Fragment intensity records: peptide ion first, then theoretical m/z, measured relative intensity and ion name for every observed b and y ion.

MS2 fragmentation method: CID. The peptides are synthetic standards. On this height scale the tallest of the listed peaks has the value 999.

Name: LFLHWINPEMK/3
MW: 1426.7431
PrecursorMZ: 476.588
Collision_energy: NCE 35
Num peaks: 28
147.113 8 y1
204.102 3 y3^2
252.628 24 y4^2
261.160 119 b2
278.153 64 y2
309.649 12 y5^2
349.195 12 b5^2
366.191 5 y6^2
374.244 7 b3
405.737 51 b6^2
407.196 12 y3
459.231 170 y7^2
462.758 120 b7^2
504.249 157 y4
511.285 32 b8^2
511.303 32 b4
527.761 47 y8^2
575.806 57 b9^2
584.303 999 y9^2
618.292 140 y5
641.326 8 b10^2
657.837 419 y10^2
697.382 17 b5
731.376 26 y6
810.466 19 b6
917.455 39 y7
924.509 21 b7
1054.514 1 y8

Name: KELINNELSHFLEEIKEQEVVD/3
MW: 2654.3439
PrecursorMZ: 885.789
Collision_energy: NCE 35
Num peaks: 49
258.145 7 b2
332.182 5 y3
371.229 15 b3
421.224 5 b7^2
461.224 10 y4
480.256 13 y8^2
484.313 28 b4
521.282 9 b9^2
589.283 164 y5
598.356 29 b5
609.298 13 y10^2
663.346 239 b11^2
712.399 24 b6
718.325 23 y6
719.888 121 b12^2
739.375 31 y12^2
784.409 238 b13^2
841.441 999 b7
846.420 110 y7
848.931 460 b14^2
851.420 32 y14^2
905.473 944 b15^2
907.962 22 y15^2
954.525 35 b8
959.504 72 y8
969.520 164 b16^2
1029.505 11 y17^2
1034.042 100 b17^2
1041.557 50 b9
1086.526 38 y18^2
1088.547 54 y9
1098.071 225 b18^2
1143.068 21 y19^2
1162.592 320 b19^2
1178.616 29 b10
1199.610 90 y20^2
1212.126 856 b20^2
1217.590 85 y10
1261.661 38 b21^2
1264.132 144 y21^2
1325.685 9 b11
1330.674 48 y11
1438.769 14 b12
1477.742 16 y12
1567.812 11 b13
1696.854 6 b14
1701.833 1 y14
1809.938 14 b15
1938.033 1 b16

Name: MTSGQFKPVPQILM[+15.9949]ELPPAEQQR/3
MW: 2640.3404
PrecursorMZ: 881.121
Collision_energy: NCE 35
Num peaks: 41
303.178 3 y2
364.688 14 y6^2
413.214 198 y7^2
431.236 15 y3
439.215 7 b8^2
469.756 5 y8^2
488.750 2 b9^2
505.208 7 b5
534.278 12 y9^2
537.276 5 b10^2
560.279 21 y4
631.316 8 y5
652.276 19 b6
657.847 33 b12^2
664.337 14 y11^2
714.389 47 b13^2
720.879 13 y12^2
728.369 94 y6
780.371 43 b7
784.909 5 y13^2
825.421 999 y7
833.435 87 y14^2
852.428 223 b15^2
908.970 859 b16^2
931.496 11 y16^2
938.505 55 y8
976.492 82 b9
1067.548 41 y9
1073.545 18 b10
1133.107 2 y19^2
1161.617 11 y20^2
1170.092 19 b21^2
1201.603 10 b11
1205.133 7 y21^2
1214.583 13 y10
1255.657 6 y22^2
1314.688 16 b12
1327.667 11 y11
1427.771 14 b13
1574.807 4 b14
1816.934 49 b16

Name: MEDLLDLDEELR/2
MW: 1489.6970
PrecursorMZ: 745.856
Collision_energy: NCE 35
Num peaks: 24
261.090 66 b2
288.203 49 y2
376.117 202 b3
417.246 54 y3
445.217 6 y7^2
489.201 167 b4
546.288 126 y4
558.301 13 y9^2
602.285 321 b5
615.814 57 y10^2
661.315 386 y5
680.336 31 y11^2
717.312 250 b6
774.399 285 y6
830.396 191 b7
889.426 999 y7
945.423 79 b8
1002.510 509 y8
1074.466 35 b9
1115.594 94 y9
1203.509 43 b10
1230.621 215 y10
1316.593 50 b11
1359.664 22 y11

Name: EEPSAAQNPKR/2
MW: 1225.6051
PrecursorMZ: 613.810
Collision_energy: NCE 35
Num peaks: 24
175.119 6 y1
259.092 17 b2
303.214 2 y2
356.145 5 b3
357.206 6 y6^2
392.725 7 y7^2
400.267 62 y3
436.241 7 y8^2
443.177 2 b4
484.767 999 y9^2
514.214 49 b5
514.310 49 y4
526.754 1 b10^2
549.289 51 y10^2
585.251 8 b6
642.368 41 y5
713.310 77 b7
713.405 77 y6
784.442 25 y7
827.353 13 b8
871.474 14 y8
924.406 2 b9
968.527 77 y9
1052.501 15 b10

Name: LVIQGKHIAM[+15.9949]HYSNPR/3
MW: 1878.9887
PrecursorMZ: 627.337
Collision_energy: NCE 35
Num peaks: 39
213.160 97 b2
237.127 12 y4^2
272.172 73 y2
320.213 14 b6^2
326.244 47 b3
386.215 70 y3
387.188 90 y6^2
388.742 38 b7^2
445.285 33 b8^2
454.302 47 b4
460.706 79 y7^2
473.247 158 y4
496.224 112 y8^2
511.324 42 b5
552.766 220 y9^2
554.321 227 b10^2
621.296 564 y10^2
622.850 8 b11^2
636.310 159 y5
639.419 22 b6
685.343 76 y11^2
704.382 147 b12^2
713.854 658 y12^2
747.898 52 b13^2
773.369 139 y6
776.478 34 b7
777.883 308 y13^2
804.919 73 b14^2
834.425 999 y14^2
853.446 82 b15^2
883.960 54 y15^2
889.562 70 b8
920.404 53 y7
960.599 50 b9
991.441 59 y8
1104.526 17 y9
1107.634 48 b10
1241.584 8 y10
1244.693 4 b11

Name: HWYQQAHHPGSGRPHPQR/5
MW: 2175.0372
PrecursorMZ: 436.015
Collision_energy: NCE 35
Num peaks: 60
152.092 1 y2^2
175.119 20 y1
179.768 2 y4^3
200.619 100 y3^2
212.119 8 y5^3
244.108 6 b3^2
264.153 2 y6^3
269.148 4 y4^2
283.160 4 y7^3
303.178 25 y2
308.137 57 b4^2
312.170 3 y8^3
317.675 11 y5^2
317.812 10 b7^3
324.146 53 b2
331.178 11 y9^3
363.499 999 b8^3
363.528 999 y10^3
372.167 44 b5^2
395.849 20 b9^3
400.230 48 y3
407.685 42 b6^2
409.215 79 y11^3
414.857 59 b10^3
424.236 89 y7^2
443.867 6 b11^3
454.901 258 y12^3
462.874 4 b12^3
467.752 92 y8^2
476.215 28 b7^2
478.580 276 y13^3
487.209 64 b3
496.263 89 y9^2
521.266 120 y14^3
537.289 23 y4
544.744 300 b8^2
544.789 300 y10^2
592.945 121 b15^3
593.271 121 b9^2
613.318 95 y11^2
615.267 53 b4
618.307 16 y16^3
625.296 10 b16^3
634.342 7 y5
665.297 1 b11^2
667.982 1 b17^3
680.333 1 y17^3
681.848 12 y12^2
693.808 1 b12^2
717.367 2 y13^2
743.326 17 b5
781.396 1 y14^2
790.443 1 y6
814.363 9 b6
820.385 4 b14^2
934.497 12 y8
937.441 2 b16^2
951.422 27 b7
1088.481 1 b8
1088.571 1 y10

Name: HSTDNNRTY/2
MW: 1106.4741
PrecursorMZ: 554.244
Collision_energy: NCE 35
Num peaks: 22
182.081 112 y1
221.090 4 b4^2
225.098 13 b2
277.140 20 y4^2
278.112 9 b5^2
283.129 50 y2
326.146 15 b3
334.162 15 y5^2
335.133 11 b6^2
413.184 86 b7^2
439.230 64 y3
441.173 169 b4
442.199 71 y7^2
463.707 999 b8^2
555.216 5 b5
667.316 103 y5
669.259 47 b6
782.343 72 y6
825.360 28 b7
883.390 10 y7
926.407 100 b8
970.422 11 y8

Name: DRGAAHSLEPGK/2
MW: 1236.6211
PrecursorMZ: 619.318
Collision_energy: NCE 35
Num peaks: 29
204.134 36 y2
272.135 10 b2
301.187 464 y3
304.649 3 b6^2
329.157 2 b3
348.165 12 b7^2
384.206 2 y7^2
400.194 10 b4
404.707 11 b8^2
430.230 38 y4
455.243 9 y9^2
469.228 110 b9^2
471.231 28 b5
483.754 9 y10^2
517.754 58 b10^2
543.314 15 y5
546.265 53 b11^2
561.804 543 y11^2
608.290 69 b6
630.346 38 y6
695.322 22 b7
767.405 20 y7
808.406 116 b8
838.442 14 y8
909.479 26 y9
937.449 999 b9
966.500 32 y10
1034.501 6 b10
1091.523 16 b11

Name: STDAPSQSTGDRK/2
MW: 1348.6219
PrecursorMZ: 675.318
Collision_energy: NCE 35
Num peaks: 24
303.214 142 y2
304.114 49 b3
332.175 38 y6^2
375.151 10 b4
439.720 38 y8^2
472.204 33 b5
475.262 66 y4
488.246 454 y9^2
523.765 999 y10^2
559.236 91 b6
576.310 177 y5
581.278 248 y11^2
602.265 67 b12^2
663.342 542 y6
687.294 18 b7
774.326 55 b8
791.401 88 y7
875.374 50 b9
878.433 97 y8
975.485 712 y9
1046.522 50 y10
1047.422 77 b11
1161.549 68 y11
1203.524 52 b12

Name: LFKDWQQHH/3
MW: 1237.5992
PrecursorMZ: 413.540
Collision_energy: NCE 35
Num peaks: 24
147.071 1 y2^2
156.077 52 y1
195.131 1 b3^2
211.101 1 y3^2
252.644 1 b4^2
261.160 52 b2
275.130 17 y4^2
293.136 9 y2
345.684 7 b5^2
368.170 116 y5^2
389.255 7 b3
421.194 22 y3
425.683 19 y6^2
473.743 7 b7^2
489.731 421 y7^2
504.282 84 b4
542.272 78 b8^2
549.253 11 y4
563.265 999 y8^2
690.361 7 b5
735.332 8 y5
818.420 4 b6
850.359 14 y6
946.478 4 b7

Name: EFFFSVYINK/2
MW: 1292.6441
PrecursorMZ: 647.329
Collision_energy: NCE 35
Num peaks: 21
261.156 42 y2
277.118 39 b2
318.689 7 y5^2
362.205 6 y6^2
374.240 47 y3
424.187 34 b3
435.740 20 y7^2
509.274 35 y8^2
537.303 999 y4
571.255 24 b4
582.808 20 y9^2
636.372 85 y5
658.287 5 b5
723.404 192 y6
757.356 108 b6
870.472 162 y7
920.419 21 b7
1017.540 153 y8
1033.503 32 b8
1147.546 26 b9
1164.609 6 y9